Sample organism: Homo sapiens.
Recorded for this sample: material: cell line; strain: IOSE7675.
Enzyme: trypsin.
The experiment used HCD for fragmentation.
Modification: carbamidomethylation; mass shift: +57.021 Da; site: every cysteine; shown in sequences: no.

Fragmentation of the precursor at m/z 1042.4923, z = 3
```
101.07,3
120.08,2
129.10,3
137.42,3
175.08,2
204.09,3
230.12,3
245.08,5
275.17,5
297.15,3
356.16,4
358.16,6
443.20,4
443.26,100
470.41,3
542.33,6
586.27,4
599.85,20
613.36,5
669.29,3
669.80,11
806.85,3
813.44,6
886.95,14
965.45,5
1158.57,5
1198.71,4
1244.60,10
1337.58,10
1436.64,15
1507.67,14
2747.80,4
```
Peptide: DEIVEIHEENEVASGTQSGGTEAEAVPAQK picked at isotope +1 - 0.90
PTMs: none; Monoisotopic mass: 3123.4480 Da; Cleavages seen: 13 of 29; From protein: A-kinase anchor protein 12 (AKAP12, Q02952); Location: 1189-1218; Species: Homo sapiens; Precursor neutral mass: 3124.455 Da (M+1 peak)
Marked peaks:
101.07 immonium Q
129.10 y1-H2O
245.08 b2
275.17 y2
297.15 int(PAQ)
358.16 b3
443.26 y4
542.33 y5
586.27 b5
613.36 y6
669.29 b11++
669.80 b11++ 13C
813.44 y8
965.45 b8
1244.60 y13
1337.58 b11
1436.64 b12
1507.67 b13